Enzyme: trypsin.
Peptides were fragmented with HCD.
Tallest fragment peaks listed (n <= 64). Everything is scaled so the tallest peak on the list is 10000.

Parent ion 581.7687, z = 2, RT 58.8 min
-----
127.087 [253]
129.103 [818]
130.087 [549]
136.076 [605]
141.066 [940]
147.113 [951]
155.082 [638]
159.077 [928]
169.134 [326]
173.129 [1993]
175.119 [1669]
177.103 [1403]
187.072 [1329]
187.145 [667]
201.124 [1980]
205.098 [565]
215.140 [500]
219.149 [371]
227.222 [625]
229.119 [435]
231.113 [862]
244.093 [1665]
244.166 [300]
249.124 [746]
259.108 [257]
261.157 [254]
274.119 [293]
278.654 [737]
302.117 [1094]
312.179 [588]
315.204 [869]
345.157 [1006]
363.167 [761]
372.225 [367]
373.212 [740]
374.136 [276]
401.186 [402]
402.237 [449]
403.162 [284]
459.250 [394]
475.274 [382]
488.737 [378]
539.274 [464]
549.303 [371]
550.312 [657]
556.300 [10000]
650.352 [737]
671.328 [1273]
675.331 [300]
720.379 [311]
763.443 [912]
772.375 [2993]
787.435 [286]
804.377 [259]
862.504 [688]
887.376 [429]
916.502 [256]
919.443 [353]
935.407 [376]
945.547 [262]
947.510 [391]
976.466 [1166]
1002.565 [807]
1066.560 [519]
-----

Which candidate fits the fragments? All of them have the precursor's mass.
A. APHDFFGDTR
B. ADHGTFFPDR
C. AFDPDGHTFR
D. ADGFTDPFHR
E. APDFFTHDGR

Select D (ADGFTDPFHR). b and y ions matched to peaks: 2 for A, 4 for B, 1 for C, 11 for D and 1 for E.

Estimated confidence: secure
Peaks accounted for: 159.077 a2; 175.119 y1; 177.103 int GF-CO; 187.072 b2; 205.098 int GF; 231.113 int FT-H2O; 244.093 b3; 249.124 int FT; 312.179 y2; 459.250 y3; 488.737 y8++; 539.274 y4-NH3; 556.300 y4; 671.328 y5; 772.375 y6; 919.443 y7; 976.466 y8